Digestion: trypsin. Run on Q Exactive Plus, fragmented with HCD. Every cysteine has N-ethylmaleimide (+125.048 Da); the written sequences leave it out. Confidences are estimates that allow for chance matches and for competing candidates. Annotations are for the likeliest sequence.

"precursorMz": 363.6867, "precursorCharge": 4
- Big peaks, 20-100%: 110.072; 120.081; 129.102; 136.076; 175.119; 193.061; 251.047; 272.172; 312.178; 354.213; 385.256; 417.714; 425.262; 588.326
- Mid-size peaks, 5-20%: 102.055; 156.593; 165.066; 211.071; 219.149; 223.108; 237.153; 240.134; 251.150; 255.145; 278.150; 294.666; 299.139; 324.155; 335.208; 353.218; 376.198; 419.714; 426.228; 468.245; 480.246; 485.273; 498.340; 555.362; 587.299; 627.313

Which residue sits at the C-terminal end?
R, arginine.

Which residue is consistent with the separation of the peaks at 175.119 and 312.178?
Observed difference: 137.059. Matching residue: histidine (H). Residue mass: 137.059.

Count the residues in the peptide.
Residues: 11.

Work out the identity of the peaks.
- 102.055: Imm-E
- 110.072: Imm-H
- 120.081: b2-H2O 2+
- 136.076: Imm-Y
- 156.593: y2 2+
- 175.119: y1
- 240.134: b2-NH3
- 251.150: LH internal
- 294.666: y4 2+
- 312.178: y2
- 353.218: b3-NH3
- 376.198: y5 2+
- 419.714: y6 2+
- 425.262: y3
- 468.245: b4-NH3
- 485.273: b4
- 588.326: y4

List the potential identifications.
QKLDESYYLHR
Reliability: 0.99
Competing matches: -

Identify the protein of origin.
Spectrin alpha chain (alpha-Spec, P13395), residues 358 to 368.

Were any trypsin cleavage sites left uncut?
Yes: after K2 (1 in all).

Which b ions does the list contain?
b4.